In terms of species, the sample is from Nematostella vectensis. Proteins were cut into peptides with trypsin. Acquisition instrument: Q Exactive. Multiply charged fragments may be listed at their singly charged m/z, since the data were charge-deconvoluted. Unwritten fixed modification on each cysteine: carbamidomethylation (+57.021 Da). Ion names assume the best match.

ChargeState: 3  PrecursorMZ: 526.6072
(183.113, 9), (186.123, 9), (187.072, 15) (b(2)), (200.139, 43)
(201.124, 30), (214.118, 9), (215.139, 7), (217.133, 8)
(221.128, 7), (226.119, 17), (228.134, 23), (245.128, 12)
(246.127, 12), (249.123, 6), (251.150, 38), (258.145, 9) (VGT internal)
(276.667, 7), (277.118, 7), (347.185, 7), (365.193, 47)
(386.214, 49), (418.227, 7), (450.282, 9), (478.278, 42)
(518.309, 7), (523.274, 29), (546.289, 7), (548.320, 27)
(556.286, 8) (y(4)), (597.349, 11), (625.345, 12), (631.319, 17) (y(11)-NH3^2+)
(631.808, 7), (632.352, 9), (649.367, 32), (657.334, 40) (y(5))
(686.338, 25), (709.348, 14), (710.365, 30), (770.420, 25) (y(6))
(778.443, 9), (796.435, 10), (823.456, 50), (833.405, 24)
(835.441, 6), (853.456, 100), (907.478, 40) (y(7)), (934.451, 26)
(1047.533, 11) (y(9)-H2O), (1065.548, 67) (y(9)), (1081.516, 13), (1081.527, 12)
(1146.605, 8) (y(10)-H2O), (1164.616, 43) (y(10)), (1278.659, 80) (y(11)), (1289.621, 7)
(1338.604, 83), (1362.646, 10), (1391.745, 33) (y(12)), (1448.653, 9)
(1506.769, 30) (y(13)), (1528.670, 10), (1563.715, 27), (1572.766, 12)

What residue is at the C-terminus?
R = arginine.

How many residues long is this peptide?
It has 14 residues.

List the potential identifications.
1. ADINVGTHITSFFR: very high, 99%

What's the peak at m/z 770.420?
The peak at m/z 770.420 is assigned to y(6), which represents the last 6 residues (ITSFFR), charge 1+.

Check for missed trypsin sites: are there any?
No site was missed.